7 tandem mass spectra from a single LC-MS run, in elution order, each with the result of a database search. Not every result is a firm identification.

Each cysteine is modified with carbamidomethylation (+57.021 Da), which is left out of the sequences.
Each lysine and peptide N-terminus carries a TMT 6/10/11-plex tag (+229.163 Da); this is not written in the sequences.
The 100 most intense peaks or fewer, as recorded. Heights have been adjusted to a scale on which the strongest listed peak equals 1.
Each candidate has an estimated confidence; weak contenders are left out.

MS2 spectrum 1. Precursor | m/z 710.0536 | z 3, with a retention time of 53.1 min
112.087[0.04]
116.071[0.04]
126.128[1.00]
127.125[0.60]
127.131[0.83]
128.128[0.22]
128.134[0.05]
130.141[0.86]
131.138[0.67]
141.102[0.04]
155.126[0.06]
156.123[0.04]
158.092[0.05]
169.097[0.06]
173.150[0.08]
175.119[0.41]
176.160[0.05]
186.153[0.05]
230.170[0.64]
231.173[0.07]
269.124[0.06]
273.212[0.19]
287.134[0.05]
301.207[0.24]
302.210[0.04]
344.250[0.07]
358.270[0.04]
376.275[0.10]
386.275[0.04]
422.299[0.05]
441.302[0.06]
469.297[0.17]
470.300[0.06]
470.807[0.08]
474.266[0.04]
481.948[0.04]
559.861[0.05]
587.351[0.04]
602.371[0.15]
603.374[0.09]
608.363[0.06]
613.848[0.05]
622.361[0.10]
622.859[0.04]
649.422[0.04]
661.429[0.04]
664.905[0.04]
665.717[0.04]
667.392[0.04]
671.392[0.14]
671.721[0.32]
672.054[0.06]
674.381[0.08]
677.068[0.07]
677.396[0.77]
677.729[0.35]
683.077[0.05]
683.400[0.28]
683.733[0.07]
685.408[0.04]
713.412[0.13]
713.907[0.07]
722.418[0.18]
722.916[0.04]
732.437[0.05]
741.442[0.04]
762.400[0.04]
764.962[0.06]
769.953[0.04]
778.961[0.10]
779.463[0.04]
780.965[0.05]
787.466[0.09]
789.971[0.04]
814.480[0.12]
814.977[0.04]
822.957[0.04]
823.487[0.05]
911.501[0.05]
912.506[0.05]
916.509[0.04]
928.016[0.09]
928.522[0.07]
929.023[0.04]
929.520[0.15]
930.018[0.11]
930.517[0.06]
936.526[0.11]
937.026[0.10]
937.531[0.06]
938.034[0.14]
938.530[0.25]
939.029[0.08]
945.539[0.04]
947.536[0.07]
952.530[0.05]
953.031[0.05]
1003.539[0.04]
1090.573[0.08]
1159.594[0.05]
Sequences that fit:
  RKQS[+79.9663]SSEISLAVER [0.98]
Mods: phosphorylation on S4
Bonds covered: 9 of 13
Source protein: Protein PRRC2A (PRRC2A, P48634)
Peak identities:
- 112.087: immonium R-NH3
- 126.128: reporter ion
- 127.125: reporter ion
- 127.131: reporter ion
- 128.128: reporter ion
- 128.134: reporter ion
- 130.141: reporter ion
- 131.138: reporter ion
- 158.092: y1-NH3
- 175.119: y1
- 230.170: cleaved tag
- 231.173: cleaved tag M+1
- 287.134: y2-NH3
- 386.275: b1
- 470.807: b4-H3PO4++
- 474.266: y4
- 587.351: y5
- 622.361: b7-H3PO4++
- 622.859: b7-H3PO4++ M+1
- 674.381: y6
- 677.396: prec-H3PO4+++
- 677.729: prec-H3PO4+++ M+1
- 722.418: b9-H3PO4++
- 722.916: b9-H3PO4++ M+1
- 762.400: b9-H2O++
- 778.961: b10-H3PO4++
- 779.463: b10-H3PO4++ M+1
- 787.466: y7
- 814.480: b11-H3PO4++
- 814.977: b11-H3PO4++ M+1
- 822.957: y13-H3PO4++
- 916.509: y8
- 1003.539: y9
- 1090.573: y10
- 1159.594: y11-H3PO4

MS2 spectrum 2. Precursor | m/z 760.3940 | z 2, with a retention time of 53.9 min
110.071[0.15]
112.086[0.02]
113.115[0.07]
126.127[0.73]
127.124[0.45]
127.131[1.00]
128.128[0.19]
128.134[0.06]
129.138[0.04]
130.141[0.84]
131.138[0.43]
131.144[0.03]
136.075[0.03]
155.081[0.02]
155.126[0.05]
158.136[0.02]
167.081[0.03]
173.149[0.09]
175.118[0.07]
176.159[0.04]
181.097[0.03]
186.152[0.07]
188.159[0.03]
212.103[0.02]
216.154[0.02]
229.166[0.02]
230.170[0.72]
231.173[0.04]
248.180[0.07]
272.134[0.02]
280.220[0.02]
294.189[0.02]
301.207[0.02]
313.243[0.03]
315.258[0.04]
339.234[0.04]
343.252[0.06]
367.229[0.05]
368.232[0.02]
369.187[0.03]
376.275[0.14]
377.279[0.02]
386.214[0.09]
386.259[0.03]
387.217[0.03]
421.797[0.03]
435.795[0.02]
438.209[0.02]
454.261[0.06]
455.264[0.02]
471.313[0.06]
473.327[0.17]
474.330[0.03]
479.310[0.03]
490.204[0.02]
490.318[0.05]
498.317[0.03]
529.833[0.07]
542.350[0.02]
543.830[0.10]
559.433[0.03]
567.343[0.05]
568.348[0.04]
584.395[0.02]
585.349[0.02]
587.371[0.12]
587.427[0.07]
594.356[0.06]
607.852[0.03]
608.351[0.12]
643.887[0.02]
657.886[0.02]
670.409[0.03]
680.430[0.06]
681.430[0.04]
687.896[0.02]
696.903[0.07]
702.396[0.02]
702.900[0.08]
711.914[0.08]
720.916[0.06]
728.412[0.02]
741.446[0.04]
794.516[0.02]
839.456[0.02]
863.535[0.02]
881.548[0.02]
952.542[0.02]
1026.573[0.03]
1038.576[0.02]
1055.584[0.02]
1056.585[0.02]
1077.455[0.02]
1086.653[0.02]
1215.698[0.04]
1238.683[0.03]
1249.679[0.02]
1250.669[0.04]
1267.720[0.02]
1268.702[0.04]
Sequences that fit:
  HSLLLSSS[+79.9663]PNR [0.45]
  HSLLLS[+79.9663]SSPNR [0.30]
  HSLLLSS[+79.9663]SPNR [0.15]
Peak identities under the best match:
- 110.071: immonium H
- 112.086: immonium R-NH3
- 126.127: reporter ion
- 127.124: reporter ion
- 127.131: reporter ion
- 128.128: reporter ion
- 128.134: reporter ion
- 129.138: reporter ion
- 130.141: reporter ion
- 131.138: reporter ion
- 131.144: reporter ion
- 175.118: y1
- 230.170: cleaved tag
- 231.173: cleaved tag M+1
- 272.134: y2-NH3
- 339.234: a1
- 367.229: b1
- 368.232: b1 M+1
- 369.187: y3-NH3
- 386.214: y3
- 387.217: y3 M+1
- 454.261: b2
- 455.264: b2 M+1
- 567.343: b3
- 568.348: b3 M+1
- 680.430: b4
- 681.430: b4 M+1
- 1055.584: y10-H3PO4
- 1056.585: y10-H3PO4 M+1

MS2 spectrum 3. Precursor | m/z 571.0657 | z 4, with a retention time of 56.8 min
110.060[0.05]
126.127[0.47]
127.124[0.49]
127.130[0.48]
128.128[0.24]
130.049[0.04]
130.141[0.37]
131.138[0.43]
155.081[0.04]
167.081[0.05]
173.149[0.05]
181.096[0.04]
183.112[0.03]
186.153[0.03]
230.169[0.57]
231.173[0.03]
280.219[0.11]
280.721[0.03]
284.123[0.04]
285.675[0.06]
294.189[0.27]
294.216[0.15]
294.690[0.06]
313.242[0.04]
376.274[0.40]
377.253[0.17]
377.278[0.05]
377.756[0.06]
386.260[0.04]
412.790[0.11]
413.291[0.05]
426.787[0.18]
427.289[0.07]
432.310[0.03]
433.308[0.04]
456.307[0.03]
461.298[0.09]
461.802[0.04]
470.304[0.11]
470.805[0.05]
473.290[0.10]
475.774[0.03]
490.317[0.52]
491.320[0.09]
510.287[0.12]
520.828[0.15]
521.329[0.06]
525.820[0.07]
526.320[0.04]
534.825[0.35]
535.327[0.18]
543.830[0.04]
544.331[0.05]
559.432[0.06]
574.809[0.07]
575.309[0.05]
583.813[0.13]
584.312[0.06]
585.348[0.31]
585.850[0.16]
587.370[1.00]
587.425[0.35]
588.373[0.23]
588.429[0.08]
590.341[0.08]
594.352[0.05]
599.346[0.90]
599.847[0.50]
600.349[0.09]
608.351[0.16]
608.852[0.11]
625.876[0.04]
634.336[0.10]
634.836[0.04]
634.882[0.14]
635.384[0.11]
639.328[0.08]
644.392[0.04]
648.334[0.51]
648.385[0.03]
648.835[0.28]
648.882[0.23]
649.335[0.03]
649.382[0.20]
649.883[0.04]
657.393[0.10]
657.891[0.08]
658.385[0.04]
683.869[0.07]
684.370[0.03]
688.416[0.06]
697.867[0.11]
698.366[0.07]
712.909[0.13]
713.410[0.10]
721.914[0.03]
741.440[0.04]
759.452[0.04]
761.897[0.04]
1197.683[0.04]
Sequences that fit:
  KPS[+79.9663]VSEEVQATPNK [0.98]
Mods: phosphorylation on S3
Bonds covered: 10 of 13
Source protein: G patch domain-containing protein 8 (GPATCH8, Q9UKJ3)
Peak identities:
- 126.127: reporter ion
- 127.124: reporter ion
- 127.130: reporter ion
- 128.128: reporter ion
- 130.141: reporter ion
- 131.138: reporter ion
- 230.169: cleaved tag
- 231.173: cleaved tag M+1
- 285.675: y3-NH3++
- 294.189: y3++
- 294.216: b1++
- 294.690: y3++ M+1
- 376.274: y1
- 377.253: b3-H3PO4++
- 377.278: y1 M+1
- 377.756: b3-H3PO4++ M+1
- 426.787: b4-H3PO4++
- 427.289: b4-H3PO4++ M+1
- 470.304: b5-H3PO4++
- 470.805: b5-H3PO4++ M+1
- 473.290: y2-NH3
- 475.774: b4++
- 490.317: y2
- 491.320: y2 M+1
- 510.287: b5-H2O++
- 534.825: b6-H3PO4++
- 535.327: b6-H3PO4++ M+1
- 559.432: a1
- 574.809: b6-H2O++
- 575.309: b6-H2O++ M+1
- 583.813: b6++
- 584.312: b6++ M+1
- 587.370: y3
- 587.425: b1
- 588.373: y3 M+1
- 588.429: b1 M+1
- 599.346: b7-H3PO4++
- 599.847: b7-H3PO4++ M+1
- 600.349: b7-H3PO4++ M+2
- 639.328: b7-H2O++
- 648.334: b7++
- 648.835: b7++ M+1
- 648.882: b8-H3PO4++
- 649.335: b7++ M+2
- 649.382: b8-H3PO4++ M+1
- 649.883: b8-H3PO4++ M+2
- 688.416: y4
- 697.867: b8++
- 698.366: b8++ M+1
- 712.909: b9-H3PO4++
- 713.410: b9-H3PO4++ M+1
- 741.440: y5-H2O
- 759.452: y5
- 761.897: b9++
- 1197.683: b7-H3PO4

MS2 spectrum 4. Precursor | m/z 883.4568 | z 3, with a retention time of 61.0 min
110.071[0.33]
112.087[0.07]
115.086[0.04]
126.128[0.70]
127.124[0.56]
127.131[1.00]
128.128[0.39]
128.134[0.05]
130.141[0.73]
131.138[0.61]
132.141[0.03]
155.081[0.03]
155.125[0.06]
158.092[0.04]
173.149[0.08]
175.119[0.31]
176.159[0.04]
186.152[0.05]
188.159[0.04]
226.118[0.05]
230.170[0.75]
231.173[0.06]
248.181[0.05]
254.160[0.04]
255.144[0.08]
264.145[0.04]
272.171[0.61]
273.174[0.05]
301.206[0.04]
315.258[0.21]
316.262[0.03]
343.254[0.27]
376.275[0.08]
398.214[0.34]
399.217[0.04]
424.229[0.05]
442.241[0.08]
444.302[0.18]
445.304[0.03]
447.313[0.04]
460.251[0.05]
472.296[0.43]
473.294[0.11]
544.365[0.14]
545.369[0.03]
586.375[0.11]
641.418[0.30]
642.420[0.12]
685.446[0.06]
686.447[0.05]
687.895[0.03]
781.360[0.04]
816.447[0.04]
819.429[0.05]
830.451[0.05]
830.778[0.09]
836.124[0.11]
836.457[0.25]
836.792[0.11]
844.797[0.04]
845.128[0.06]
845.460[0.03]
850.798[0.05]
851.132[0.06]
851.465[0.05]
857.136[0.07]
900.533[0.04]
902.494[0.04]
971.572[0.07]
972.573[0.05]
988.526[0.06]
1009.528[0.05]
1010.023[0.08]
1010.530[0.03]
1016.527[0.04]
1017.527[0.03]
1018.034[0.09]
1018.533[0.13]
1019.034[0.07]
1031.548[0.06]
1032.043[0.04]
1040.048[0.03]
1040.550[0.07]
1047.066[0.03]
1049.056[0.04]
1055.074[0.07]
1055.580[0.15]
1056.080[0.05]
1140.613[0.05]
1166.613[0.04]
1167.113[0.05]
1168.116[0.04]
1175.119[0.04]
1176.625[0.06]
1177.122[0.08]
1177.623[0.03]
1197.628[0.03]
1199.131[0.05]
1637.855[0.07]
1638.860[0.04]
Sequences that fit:
  LEPGGFGEKPVRPGGGDTS[+79.9663]PR [0.95]
Mods: phosphorylation on S19
Bonds covered: 6 of 20
Source protein: Protein PRRC2B (PRRC2B, Q5JSZ5)
Peak identities:
- 112.087: immonium R-NH3
- 126.128: reporter ion
- 127.124: reporter ion
- 127.131: reporter ion
- 128.128: reporter ion
- 128.134: reporter ion
- 130.141: reporter ion
- 131.138: reporter ion
- 132.141: reporter ion M+1
- 158.092: y1-NH3
- 175.119: y1
- 230.170: cleaved tag
- 231.173: cleaved tag M+1
- 254.160: y2-H2O
- 255.144: y2-NH3
- 272.171: y2
- 273.174: y2 M+1
- 315.258: a1
- 316.262: a1 M+1
- 343.254: b1
- 442.241: y4-H3PO4
- 444.302: a2
- 445.304: a2 M+1
- 472.296: b2
- 850.798: prec-H3PO4+++
- 851.132: prec-H3PO4+++ M+1
- 851.465: prec-H3PO4+++ M+2
- 988.526: a8
- 1016.527: b8
- 1017.527: b8 M+1
- 1040.048: y19-H3PO4++
- 1040.550: y19-H3PO4++ M+1
- 1055.074: b17++
- 1055.580: b17++ M+1
- 1056.080: b17++ M+2

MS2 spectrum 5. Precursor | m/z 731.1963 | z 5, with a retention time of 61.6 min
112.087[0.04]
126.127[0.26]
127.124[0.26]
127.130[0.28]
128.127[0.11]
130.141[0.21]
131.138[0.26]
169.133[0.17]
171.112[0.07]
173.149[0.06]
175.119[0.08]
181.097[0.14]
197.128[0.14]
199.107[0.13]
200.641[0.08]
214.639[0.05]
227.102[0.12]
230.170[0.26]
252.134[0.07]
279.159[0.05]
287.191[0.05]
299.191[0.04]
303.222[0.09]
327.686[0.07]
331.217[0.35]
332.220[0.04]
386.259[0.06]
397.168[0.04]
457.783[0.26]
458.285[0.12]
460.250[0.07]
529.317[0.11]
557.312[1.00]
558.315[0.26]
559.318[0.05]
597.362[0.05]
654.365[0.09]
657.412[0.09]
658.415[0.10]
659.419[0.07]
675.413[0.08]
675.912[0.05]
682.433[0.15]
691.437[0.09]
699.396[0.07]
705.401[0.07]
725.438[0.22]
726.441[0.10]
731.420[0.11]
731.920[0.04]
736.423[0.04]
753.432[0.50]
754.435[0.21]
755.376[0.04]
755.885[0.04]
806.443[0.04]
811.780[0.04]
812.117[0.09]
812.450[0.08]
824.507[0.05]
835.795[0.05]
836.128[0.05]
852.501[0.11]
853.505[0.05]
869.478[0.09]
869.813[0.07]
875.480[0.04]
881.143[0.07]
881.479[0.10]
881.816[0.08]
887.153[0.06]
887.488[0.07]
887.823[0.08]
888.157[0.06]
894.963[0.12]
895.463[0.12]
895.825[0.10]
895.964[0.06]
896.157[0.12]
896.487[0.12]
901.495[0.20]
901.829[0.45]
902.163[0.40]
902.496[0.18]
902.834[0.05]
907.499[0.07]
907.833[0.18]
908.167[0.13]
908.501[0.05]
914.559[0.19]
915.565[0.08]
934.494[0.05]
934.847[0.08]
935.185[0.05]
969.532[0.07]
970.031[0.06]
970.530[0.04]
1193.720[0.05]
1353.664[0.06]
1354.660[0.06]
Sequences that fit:
  TPEPVVPTAPELRPSTSTDRPVT[+79.9663]PKPTSR [0.80]
Peak identities:
- 112.087: immonium R-NH3
- 126.127: reporter ion
- 127.124: reporter ion
- 127.130: reporter ion
- 128.127: reporter ion
- 130.141: reporter ion
- 131.138: reporter ion
- 175.119: y1
- 230.170: cleaved tag
- 303.222: a1
- 331.217: b1
- 332.220: b1 M+1
- 457.783: y6++
- 458.285: y6++ M+1
- 460.250: y4
- 529.317: a3
- 557.312: b3
- 558.315: b3 M+1
- 559.318: b3 M+2
- 597.362: y9-H3PO4++
- 654.365: b4
- 675.413: y10-H3PO4++
- 675.912: y10-H3PO4++ M+1
- 725.438: a5
- 726.441: a5 M+1
- 753.432: b5
- 754.435: b5 M+1
- 824.507: a6
- 852.501: b6
- 853.505: b6 M+1
- 914.559: y6
- 915.565: y6 M+1
- 969.532: y16-H3PO4++
- 970.031: y16-H3PO4++ M+1
- 970.530: y16-H3PO4++ M+2
- 1193.720: y9-H3PO4

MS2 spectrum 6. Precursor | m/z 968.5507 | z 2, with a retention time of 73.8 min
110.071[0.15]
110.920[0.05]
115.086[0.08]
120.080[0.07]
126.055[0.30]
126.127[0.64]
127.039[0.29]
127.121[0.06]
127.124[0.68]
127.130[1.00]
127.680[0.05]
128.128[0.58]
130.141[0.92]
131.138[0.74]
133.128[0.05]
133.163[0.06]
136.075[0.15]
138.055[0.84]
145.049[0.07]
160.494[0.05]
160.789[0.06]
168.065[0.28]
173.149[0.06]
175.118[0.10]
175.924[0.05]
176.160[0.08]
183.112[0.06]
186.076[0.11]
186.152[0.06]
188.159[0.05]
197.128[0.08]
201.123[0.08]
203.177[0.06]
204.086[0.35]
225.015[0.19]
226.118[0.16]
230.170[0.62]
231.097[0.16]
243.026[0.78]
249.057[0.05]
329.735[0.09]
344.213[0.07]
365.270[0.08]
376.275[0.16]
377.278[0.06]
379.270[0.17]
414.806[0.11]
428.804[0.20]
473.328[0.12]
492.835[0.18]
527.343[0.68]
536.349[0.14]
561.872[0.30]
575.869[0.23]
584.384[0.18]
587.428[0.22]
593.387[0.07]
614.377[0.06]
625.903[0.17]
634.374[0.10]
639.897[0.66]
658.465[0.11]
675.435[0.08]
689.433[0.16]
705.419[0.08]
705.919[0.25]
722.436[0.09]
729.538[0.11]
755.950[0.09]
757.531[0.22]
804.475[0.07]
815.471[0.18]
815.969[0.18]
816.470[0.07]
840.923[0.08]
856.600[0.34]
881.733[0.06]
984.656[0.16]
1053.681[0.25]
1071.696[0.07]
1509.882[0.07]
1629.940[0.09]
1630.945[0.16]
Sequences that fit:
  KAVVQS[+79.9663]PQVTEVL [0.99]
Mods: phosphorylation on S6
Bonds covered: 5 of 12
Source protein: MAP7 domain-containing protein 1 (MAP7D1, Q3KQU3)
Peak identities:
- 126.127: reporter ion
- 127.121: reporter ion
- 127.124: reporter ion
- 127.130: reporter ion
- 128.128: reporter ion
- 130.141: reporter ion
- 131.138: reporter ion
- 230.170: cleaved tag
- 527.343: b6-H3PO4++
- 575.869: b7-H3PO4++
- 587.428: b1
- 639.897: b8-H3PO4++
- 658.465: b2
- 689.433: b9-H3PO4++
- 729.538: a3
- 757.531: b3
- 804.475: b11-H3PO4++
- 856.600: b4
- 984.656: b5
- 1053.681: b6-H3PO4

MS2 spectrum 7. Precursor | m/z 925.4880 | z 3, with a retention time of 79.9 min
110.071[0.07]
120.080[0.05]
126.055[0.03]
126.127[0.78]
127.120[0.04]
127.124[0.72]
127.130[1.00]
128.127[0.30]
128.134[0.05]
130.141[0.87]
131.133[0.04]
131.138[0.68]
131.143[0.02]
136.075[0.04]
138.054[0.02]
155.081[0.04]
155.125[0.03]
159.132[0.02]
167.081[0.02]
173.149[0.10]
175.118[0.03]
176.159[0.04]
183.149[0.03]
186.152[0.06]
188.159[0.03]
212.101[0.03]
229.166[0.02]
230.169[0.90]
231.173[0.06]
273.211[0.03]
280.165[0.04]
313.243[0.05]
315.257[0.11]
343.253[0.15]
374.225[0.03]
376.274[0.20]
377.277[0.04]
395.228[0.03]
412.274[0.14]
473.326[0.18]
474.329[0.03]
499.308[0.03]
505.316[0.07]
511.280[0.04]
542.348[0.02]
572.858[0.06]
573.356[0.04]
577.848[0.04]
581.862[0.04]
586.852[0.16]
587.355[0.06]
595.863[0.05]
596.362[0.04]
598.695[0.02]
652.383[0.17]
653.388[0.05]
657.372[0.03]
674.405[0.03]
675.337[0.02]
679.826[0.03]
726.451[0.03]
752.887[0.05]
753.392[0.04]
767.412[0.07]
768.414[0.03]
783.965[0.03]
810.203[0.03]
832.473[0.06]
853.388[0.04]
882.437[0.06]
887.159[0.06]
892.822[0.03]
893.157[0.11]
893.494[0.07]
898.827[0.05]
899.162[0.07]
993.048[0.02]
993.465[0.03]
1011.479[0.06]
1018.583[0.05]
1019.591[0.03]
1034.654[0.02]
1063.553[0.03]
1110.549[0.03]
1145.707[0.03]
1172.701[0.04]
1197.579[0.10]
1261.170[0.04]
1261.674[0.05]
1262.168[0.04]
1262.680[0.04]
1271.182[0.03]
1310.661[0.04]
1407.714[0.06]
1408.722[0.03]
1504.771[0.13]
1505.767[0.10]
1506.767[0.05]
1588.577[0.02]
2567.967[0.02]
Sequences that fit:
  LS[+79.9663]SASTGKPPLSVEDDFEK [0.70]
  LSSAS[+79.9663]TGKPPLSVEDDFEK [0.15]
  LSS[+79.9663]ASTGKPPLSVEDDFEK [0.10]
  LSSAST[+79.9663]GKPPLSVEDDFEK [0.05]
Peak identities under the best match:
- 120.080: immonium F
- 126.127: reporter ion
- 127.120: reporter ion
- 127.124: reporter ion
- 127.130: reporter ion
- 128.127: reporter ion
- 128.134: reporter ion
- 130.141: reporter ion
- 131.133: reporter ion
- 131.138: reporter ion
- 131.143: reporter ion
- 230.169: cleaved tag
- 231.173: cleaved tag M+1
- 315.257: a1
- 343.253: b1
- 376.274: y1
- 377.277: y1 M+1
- 395.228: int(PPLS)
- 412.274: b2-H3PO4
- 499.308: b3-H3PO4
- 505.316: y2
- 586.852: b8-H3PO4++
- 587.355: b8-H3PO4++ M+1
- 652.383: y3
- 653.388: y3 M+1
- 657.372: b5-H3PO4
- 752.887: y11++
- 753.392: y11++ M+1
- 767.412: y4
- 768.414: y4 M+1
- 783.965: b12-H3PO4++
- 882.437: y5
- 892.822: prec-H3PO4+++
- 993.465: y6-H2O
- 1011.479: y6
- 1110.549: y7
- 1172.701: b8-H3PO4
- 1197.579: y8
- 1310.661: y9
- 1407.714: y10
- 1408.722: y10 M+1
- 1504.771: y11
- 1505.767: y11 M+1
- 1506.767: y11 M+2

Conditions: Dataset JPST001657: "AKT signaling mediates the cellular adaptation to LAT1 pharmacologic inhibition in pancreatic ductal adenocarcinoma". The origin of the sample is Homo sapiens. Proteins were subjected to digestion with trypsin. The instrument used was Q Exactive.